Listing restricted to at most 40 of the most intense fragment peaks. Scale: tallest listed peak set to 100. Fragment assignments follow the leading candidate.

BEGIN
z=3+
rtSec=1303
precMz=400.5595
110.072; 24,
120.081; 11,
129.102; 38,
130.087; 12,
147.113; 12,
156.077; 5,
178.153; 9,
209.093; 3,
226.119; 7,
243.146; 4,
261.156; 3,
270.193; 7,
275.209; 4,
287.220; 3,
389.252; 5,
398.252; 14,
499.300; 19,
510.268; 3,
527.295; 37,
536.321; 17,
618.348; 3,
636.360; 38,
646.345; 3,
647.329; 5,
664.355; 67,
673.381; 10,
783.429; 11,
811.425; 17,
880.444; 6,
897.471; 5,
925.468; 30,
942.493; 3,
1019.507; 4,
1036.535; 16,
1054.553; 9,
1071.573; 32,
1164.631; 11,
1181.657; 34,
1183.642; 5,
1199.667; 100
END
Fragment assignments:
mz,ion
147.113,y1
275.209,y2
389.252,y3
536.321,y4
673.381,y5
270.193,b2
398.252,b3
527.295,b4
664.355,b5
811.425,b6
925.468,b7
129.102,y1-H2O
130.087,y1-NH3
510.268,b4-NH3
646.345,b5-H2O
647.329,b5-NH3
1036.535,b8-NH3
499.300,a4
636.360,a5
783.429,a6
897.471,a7
1199.667,p
243.146,int NK
110.072,imm(H)
120.081,imm(F)
Call: RIQEHFNKK
Match probability: 0.99
Monoisotopic mass: 1198.6571 Da
Observed mass: 1198.657 Da
Order taken from the database: R1-I2

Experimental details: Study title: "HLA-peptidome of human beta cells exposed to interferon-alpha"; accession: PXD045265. Taxon: Homo sapiens. Experimental condition: strain: ECN90 beta-cell line; material: pancreatic beta cells; treatment: interferon-alpha; fraction: even HPLC fractions pool. The peptides were measured without protease digestion. Instrument of acquisition: Q Exactive HF.